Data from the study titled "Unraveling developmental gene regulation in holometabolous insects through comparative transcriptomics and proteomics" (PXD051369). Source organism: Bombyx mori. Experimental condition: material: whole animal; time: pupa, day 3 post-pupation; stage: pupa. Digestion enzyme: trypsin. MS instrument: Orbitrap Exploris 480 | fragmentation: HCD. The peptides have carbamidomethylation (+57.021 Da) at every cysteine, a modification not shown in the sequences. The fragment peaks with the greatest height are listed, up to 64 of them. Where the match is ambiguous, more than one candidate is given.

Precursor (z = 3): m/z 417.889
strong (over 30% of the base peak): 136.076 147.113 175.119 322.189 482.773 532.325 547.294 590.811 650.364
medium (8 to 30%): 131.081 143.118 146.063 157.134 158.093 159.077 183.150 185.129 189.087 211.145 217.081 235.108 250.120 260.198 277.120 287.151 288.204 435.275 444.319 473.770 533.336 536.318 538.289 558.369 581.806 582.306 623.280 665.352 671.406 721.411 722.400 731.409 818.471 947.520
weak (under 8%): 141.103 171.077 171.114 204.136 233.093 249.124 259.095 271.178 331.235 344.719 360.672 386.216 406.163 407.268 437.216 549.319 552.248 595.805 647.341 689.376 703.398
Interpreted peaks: 175.119 = y1 | 288.204 = y2 | 435.275 = y3 | 532.325 = y4 | 344.719 = y5²⁺ | 482.773 = y7²⁺ | 547.294 = y8²⁺ | 590.811 = y9²⁺ | 159.077 = b2 | 360.672 = b6²⁺ | 158.093 = y1-NH3 | 271.178 = y2-NH3 | 671.406 = y5-NH3 | 818.471 = y6-NH3 | 947.520 = y7-NH3 | 473.770 = y7-H2O²⁺ | 538.289 = y8-H2O²⁺ | 581.806 = y9-H2O²⁺ | 131.081 = a2 | 189.087 = int(SE-CO) | 217.081 = int(SE) | 249.124 = int(EF-CO) | 259.095 = int(EE) | 277.120 = int(EF) | 406.163 = int(EEF) | 582.306 = y9-H2O²⁺ iso1
Candidates, best first:
* ASEEFRPFIR - 99%
PTMs: none; Chemical formula: C57H86N16O16; Intensity explained: 50%; Backbone bonds with an ion: 8 of 9; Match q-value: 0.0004; Protein's organism: Bombyx mori; Order not fixed by the main ion series: E4-F5